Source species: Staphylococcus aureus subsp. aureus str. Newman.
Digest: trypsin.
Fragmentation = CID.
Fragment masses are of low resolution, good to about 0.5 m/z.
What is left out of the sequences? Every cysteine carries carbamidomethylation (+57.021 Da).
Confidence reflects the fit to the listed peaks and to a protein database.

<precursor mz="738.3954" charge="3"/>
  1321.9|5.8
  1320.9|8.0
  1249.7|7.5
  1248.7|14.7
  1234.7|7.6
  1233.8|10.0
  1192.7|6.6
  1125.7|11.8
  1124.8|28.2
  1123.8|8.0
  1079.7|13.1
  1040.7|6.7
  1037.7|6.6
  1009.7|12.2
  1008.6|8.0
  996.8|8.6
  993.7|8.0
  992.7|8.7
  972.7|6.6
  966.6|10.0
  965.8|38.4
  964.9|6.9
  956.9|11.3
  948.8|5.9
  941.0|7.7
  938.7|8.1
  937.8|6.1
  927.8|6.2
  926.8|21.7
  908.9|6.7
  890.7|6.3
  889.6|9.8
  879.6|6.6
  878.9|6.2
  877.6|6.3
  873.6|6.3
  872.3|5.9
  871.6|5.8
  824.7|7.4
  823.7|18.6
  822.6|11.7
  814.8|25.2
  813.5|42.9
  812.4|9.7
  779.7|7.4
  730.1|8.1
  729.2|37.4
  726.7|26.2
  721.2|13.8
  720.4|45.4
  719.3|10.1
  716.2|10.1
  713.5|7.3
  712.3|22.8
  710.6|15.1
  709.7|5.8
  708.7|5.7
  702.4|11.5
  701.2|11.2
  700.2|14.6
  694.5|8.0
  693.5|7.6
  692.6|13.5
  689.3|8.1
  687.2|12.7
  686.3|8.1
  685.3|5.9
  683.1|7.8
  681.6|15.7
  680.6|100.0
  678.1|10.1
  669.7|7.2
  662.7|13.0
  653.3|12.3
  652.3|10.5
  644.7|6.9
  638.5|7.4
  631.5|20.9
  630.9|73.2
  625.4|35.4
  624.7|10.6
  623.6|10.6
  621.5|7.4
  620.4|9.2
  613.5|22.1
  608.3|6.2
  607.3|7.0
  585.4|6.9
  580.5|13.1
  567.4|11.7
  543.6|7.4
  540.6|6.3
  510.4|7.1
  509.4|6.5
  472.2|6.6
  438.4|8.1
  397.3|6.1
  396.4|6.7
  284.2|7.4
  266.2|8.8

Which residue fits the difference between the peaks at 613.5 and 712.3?
It works out to 98.8, which fits valine (V) (residue mass 99.1).

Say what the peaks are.
284.2: y2 +EK(+8.01)
613.5: y5 +LTD
712.3: y6 +V
813.5: y7 +T
689.3: y12^2
871.6: y15^2 +IK(+8.01)D
662.7: y17^3 +DQ
472.2: b4
585.4: b5 +I
972.7: b8 +K(+8.01)DK(+8.01)
965.8: b17^2
687.2: b18^3 +E
266.2: y2-H2O
680.6: y12-H2O^2
567.4: b5-H2O
926.8: y8 or y16-H2O^2
713.5: y6+i

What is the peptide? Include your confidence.
1. DLDQIK(+8.01)DK(+8.01)NSNITVLTDEK(+8.01) (confidence 0.99)

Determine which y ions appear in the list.
y2, y5, y6, y7, y12, y15 and y17.

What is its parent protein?
Staphopain B (sspB, P0C1S6), residues 145 to 163 (not unique: other genes encoding it, 2).